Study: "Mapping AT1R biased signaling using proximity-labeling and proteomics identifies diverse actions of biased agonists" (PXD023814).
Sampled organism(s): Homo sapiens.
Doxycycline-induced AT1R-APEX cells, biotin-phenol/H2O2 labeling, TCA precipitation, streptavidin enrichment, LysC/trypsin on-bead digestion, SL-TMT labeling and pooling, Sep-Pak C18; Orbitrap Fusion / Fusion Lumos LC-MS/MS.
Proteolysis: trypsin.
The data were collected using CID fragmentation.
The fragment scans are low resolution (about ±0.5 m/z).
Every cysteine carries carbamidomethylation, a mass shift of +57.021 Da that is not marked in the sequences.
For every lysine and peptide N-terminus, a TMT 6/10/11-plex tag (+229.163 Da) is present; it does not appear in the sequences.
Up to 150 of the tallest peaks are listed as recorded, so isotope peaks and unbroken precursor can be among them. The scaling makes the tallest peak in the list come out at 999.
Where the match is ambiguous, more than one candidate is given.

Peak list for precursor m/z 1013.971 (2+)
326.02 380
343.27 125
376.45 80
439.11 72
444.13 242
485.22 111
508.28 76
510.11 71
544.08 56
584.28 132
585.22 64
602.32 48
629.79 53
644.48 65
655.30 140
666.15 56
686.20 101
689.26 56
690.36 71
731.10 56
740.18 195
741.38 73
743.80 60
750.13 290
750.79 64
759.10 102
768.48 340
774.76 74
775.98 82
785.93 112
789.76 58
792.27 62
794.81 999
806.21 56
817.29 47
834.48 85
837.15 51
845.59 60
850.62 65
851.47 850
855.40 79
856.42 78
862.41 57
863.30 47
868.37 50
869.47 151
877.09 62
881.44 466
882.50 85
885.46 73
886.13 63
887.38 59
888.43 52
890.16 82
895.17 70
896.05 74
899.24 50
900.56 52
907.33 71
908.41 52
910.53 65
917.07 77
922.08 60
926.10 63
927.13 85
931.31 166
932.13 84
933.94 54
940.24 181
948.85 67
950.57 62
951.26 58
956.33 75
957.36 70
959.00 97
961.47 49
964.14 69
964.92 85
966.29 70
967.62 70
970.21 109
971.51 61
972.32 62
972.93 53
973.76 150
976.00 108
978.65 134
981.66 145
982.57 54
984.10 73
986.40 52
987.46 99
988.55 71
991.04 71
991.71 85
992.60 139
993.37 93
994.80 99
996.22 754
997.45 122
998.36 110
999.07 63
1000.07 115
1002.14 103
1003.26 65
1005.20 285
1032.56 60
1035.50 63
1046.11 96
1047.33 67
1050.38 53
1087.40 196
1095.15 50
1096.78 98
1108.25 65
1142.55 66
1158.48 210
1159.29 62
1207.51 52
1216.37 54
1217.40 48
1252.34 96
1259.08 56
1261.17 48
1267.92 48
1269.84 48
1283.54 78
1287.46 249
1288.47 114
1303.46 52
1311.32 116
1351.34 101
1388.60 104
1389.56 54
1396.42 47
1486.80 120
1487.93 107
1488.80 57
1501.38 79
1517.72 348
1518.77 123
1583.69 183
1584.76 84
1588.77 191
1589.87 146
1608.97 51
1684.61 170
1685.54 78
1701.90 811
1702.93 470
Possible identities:
#1 LTPGCEAEAETEAICF 0.99
Modifications: only the fixed ones
Intensity explained: 30%
Backbone bonds with an ion: 10 of 15
Source protein: Fatty acid synthase (FASN, P49327)
Protein's organism: Homo sapiens
Residues whose order the peaks leave open: P3-E6, A7-E8, C15-F16
Fragment matches:
y2 +CF: 326.02
y3 +I: 439.11
y4 +A: 510.11
y6 +TE: 740.18
y8 +AE: 940.24
y14: 1583.69
y15 +T: 1684.61
b1 +L: 343.27
b2 +T: 444.13
b6: 887.38
b8 +AE: 1087.40
b9 +A: 1158.48
b10 +E: 1287.46
b11 +T: 1388.60
b12 +E: 1517.72
b13 +A: 1588.77
b14 +I: 1701.90
y7 or b6-H2O: 869.47
prec-H2O++: 1005.20
b9 M+1: 1159.29
b10 M+1: 1288.47
b11 M+1: 1389.56
b12 M+1: 1518.77
y14 M+1: 1584.76
b13 M+1: 1589.87
y15 M+1: 1685.54
b14 M+1: 1702.93